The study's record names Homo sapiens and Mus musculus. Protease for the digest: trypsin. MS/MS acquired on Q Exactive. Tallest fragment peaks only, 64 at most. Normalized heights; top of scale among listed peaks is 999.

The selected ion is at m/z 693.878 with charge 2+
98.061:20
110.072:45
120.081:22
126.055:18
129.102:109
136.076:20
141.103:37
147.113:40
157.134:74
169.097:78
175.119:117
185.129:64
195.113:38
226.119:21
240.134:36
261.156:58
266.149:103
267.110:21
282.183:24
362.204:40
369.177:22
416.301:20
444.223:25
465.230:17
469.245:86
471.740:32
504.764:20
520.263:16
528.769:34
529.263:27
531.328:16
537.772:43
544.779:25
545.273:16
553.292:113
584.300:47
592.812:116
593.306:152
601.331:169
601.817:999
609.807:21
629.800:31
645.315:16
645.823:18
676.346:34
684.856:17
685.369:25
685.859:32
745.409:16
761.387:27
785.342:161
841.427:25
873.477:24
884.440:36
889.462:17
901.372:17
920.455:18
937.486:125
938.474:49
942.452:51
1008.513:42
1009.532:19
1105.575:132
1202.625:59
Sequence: ALPPAPVQNHTNK
Confidence: 0.99
Modified residues: none | Calculated mass: 1385.7415 Da | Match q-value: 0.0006 | From protein: Protein FAM193A (FAM193A, P78312) | Stretches of unproven order: A1-L2, P6-H10
Ions assigned: 601.817 -> y11(2+); 593.306 -> y11-NH3(2+); 1105.575 -> y10; 937.486 -> y8; 592.812 -> y11-H2O(2+); 553.292 -> y10(2+); 129.102 -> y1-H2O; 266.149 -> PPA internal; 469.245 -> y8(2+); 169.097 -> PA internal; 157.134 -> a2; 185.129 -> b2; 1202.625 -> y11; 261.156 -> y2; 110.072 -> Imm-H; 147.113 -> y1; 362.204 -> y3; 195.113 -> PP internal; 141.103 -> PA-CO internal; 685.369 -> p-NH3(2+); 544.779 -> y10-NH3(2+); 282.183 -> b3; 504.764 -> y9(2+); 920.455 -> y8-NH3